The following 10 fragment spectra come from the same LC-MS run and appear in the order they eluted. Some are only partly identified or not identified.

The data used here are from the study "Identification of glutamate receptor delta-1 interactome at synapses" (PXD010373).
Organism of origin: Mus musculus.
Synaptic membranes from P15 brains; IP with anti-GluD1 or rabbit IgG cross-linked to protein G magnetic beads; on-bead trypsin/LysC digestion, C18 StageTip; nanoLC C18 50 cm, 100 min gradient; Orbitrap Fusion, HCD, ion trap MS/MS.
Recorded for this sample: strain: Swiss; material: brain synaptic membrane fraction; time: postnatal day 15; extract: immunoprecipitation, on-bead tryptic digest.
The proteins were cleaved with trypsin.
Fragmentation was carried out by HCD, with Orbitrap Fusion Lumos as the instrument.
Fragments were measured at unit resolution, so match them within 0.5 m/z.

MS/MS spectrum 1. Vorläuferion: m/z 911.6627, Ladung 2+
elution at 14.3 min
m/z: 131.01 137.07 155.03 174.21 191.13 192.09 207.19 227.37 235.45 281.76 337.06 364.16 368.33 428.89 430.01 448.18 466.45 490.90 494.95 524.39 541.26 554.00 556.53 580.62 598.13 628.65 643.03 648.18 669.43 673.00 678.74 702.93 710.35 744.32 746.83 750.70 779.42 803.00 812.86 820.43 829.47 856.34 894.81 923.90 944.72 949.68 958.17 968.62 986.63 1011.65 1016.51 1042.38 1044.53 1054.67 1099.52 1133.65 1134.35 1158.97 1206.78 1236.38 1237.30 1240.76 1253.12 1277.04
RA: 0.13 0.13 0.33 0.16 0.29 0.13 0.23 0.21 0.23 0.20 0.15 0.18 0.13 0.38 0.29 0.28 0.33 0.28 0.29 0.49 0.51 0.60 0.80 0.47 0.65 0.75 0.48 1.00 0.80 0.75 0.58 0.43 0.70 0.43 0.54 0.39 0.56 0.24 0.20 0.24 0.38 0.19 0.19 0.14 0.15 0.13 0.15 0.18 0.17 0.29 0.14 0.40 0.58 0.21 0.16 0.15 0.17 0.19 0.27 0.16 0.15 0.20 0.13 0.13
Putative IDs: unassigned

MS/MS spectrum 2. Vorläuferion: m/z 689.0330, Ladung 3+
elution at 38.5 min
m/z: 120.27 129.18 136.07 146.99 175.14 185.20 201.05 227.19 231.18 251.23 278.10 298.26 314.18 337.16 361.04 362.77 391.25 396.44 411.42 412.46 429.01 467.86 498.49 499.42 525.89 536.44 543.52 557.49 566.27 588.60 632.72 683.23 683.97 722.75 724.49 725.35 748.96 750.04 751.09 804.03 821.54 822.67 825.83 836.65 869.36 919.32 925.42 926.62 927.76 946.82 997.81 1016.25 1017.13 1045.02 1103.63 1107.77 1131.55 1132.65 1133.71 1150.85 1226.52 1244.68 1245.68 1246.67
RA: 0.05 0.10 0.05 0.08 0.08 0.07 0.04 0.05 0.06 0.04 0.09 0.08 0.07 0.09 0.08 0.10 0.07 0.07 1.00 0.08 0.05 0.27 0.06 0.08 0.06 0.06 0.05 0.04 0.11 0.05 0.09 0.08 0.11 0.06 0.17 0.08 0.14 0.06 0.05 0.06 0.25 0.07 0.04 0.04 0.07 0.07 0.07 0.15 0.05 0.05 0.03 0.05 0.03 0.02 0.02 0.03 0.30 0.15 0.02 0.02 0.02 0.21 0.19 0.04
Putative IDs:
  SSWLRQEEDIPPKVPQR: 0.99
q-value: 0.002
Explained peaks: y1 or b2 (175.14), b3 (361.04), y6 2+ (362.77), y7 2+ (411.42), y8 2+ (467.86), y4 (499.42), b9 2+ (566.27), prec-H2O 3+ (683.23), y6 (724.49), y6 isotope (725.35), y7 (821.54), y7 isotope (822.67), b9 (1131.55), b9 isotope (1132.65), b10-H2O (1226.52), b10 (1244.68), b10 isotope (1245.68)

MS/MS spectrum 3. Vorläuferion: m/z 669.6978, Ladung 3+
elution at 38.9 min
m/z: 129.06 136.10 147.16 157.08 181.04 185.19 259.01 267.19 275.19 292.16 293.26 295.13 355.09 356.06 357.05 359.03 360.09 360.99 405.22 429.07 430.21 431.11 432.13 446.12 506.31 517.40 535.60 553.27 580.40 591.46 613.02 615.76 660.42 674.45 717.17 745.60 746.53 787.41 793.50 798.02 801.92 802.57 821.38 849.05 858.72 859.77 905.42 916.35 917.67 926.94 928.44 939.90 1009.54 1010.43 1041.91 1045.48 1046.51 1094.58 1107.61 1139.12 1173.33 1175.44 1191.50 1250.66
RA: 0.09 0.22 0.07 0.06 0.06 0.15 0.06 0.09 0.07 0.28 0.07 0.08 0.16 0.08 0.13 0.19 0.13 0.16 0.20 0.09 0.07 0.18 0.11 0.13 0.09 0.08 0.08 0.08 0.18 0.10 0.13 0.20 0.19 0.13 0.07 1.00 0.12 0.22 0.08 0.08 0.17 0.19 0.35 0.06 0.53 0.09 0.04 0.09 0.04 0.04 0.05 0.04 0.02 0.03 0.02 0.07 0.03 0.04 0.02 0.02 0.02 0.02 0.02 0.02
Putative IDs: unassigned

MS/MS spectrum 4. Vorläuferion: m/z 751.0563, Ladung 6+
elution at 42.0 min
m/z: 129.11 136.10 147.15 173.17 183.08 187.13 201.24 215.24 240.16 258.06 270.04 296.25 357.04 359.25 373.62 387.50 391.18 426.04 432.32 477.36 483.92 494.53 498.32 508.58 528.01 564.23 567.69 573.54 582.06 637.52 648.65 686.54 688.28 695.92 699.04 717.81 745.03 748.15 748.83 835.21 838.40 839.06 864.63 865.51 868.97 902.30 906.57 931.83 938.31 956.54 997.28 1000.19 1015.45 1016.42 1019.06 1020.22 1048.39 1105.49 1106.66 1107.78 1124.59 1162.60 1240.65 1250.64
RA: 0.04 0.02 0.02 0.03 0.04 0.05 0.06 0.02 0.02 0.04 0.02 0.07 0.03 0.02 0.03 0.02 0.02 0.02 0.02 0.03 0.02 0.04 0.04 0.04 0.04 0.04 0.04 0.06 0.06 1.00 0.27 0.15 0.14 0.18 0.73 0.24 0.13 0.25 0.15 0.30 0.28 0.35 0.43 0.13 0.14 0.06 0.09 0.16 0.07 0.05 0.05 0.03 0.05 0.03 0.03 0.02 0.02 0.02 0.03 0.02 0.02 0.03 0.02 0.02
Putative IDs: unassigned

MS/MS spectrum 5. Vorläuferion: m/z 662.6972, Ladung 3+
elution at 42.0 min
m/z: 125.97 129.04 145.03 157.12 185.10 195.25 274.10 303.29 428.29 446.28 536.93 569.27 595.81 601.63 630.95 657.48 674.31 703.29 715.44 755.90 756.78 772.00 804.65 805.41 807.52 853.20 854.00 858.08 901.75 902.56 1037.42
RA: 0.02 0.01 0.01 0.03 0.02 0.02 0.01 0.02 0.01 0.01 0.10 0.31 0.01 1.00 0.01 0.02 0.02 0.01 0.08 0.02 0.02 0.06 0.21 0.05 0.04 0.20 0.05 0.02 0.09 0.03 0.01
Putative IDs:
  LAPPPPRTPEQVTEIANR: 0.90
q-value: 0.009
Explained peaks: b2 (185.10), y14 3+ (536.93), y15 3+ (569.27), y16 3+ (601.63), y13 2+ (755.90), y14 2+ (804.65), y15 2+ (853.20), y16 2+ (901.75)

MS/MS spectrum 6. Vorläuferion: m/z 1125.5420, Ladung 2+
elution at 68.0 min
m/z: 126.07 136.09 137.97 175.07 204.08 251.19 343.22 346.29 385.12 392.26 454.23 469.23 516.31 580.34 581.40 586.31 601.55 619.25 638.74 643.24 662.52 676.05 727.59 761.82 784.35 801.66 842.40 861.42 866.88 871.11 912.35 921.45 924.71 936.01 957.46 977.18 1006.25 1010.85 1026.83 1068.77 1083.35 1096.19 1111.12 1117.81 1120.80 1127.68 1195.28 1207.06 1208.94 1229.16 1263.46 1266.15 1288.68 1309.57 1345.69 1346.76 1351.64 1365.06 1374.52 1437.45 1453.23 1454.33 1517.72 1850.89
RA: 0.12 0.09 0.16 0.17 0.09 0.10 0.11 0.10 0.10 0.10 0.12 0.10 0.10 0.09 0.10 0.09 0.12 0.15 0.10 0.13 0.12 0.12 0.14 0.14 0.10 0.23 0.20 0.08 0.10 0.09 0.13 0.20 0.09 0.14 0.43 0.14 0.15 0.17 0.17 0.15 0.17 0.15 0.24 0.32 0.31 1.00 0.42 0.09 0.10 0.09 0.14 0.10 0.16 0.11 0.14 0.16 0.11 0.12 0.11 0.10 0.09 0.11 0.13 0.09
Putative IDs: no reliable match

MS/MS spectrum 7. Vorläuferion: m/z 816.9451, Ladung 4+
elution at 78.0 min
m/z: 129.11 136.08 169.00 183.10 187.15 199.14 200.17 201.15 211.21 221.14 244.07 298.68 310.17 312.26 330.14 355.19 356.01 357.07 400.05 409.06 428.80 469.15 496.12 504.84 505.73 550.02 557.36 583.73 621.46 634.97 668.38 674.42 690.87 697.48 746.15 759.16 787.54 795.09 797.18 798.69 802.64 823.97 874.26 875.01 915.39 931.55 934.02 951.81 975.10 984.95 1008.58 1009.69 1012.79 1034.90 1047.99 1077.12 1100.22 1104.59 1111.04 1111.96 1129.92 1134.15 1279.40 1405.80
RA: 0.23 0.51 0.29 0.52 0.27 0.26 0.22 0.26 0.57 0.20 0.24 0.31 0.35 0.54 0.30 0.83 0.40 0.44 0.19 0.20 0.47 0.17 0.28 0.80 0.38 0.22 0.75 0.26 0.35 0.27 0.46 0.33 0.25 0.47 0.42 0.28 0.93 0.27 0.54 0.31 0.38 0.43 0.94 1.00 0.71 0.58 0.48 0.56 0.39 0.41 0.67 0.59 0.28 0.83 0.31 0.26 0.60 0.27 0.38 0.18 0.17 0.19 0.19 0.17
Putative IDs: unidentified

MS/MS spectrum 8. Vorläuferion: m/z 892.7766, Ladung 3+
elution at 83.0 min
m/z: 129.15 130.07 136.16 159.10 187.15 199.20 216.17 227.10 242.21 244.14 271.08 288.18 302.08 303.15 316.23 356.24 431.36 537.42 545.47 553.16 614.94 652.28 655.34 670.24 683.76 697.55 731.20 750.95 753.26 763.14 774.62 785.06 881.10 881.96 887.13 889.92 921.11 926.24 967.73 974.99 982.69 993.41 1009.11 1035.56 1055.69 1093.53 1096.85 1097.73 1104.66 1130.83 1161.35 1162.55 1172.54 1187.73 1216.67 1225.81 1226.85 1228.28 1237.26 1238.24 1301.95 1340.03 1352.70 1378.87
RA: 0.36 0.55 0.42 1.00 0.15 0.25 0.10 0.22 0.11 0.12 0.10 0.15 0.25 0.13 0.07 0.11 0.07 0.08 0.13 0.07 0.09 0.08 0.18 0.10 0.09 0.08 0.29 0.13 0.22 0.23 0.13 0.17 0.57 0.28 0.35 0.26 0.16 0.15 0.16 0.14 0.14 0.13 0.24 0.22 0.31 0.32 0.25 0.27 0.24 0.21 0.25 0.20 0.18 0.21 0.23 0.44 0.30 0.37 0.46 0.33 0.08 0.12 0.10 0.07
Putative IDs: no peptide assigned

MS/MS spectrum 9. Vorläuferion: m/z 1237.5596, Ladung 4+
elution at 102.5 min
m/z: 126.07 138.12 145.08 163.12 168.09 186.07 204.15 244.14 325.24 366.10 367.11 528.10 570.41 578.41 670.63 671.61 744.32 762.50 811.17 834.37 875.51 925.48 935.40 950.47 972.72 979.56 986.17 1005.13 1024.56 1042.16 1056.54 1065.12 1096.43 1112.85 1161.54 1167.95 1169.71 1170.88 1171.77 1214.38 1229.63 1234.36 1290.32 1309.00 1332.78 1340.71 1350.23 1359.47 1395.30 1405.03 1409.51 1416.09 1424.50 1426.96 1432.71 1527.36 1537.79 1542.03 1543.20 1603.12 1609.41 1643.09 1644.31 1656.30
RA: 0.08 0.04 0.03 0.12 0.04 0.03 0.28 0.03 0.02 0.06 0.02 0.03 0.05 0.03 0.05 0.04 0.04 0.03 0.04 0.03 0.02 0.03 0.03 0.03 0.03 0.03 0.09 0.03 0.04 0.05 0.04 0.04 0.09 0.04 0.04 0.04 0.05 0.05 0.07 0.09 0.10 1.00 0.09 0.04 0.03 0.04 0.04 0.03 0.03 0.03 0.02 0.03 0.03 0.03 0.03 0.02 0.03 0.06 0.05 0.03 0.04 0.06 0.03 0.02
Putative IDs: none found

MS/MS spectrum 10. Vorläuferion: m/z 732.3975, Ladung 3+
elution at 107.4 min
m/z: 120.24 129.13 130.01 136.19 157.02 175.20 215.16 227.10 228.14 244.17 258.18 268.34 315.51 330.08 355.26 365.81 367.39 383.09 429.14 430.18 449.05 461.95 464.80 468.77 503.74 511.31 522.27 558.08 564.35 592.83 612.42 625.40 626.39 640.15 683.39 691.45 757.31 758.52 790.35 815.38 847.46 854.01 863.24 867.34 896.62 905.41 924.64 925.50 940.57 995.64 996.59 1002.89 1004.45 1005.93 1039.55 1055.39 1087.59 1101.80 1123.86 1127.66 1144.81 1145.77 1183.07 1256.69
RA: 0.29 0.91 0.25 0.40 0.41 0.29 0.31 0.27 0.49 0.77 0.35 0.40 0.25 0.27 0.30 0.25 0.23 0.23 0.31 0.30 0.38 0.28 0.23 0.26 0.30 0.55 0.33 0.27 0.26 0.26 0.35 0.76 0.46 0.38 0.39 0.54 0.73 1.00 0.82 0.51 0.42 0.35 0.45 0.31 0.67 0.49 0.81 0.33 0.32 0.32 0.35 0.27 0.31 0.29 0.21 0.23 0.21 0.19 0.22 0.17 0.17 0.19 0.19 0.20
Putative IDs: unidentified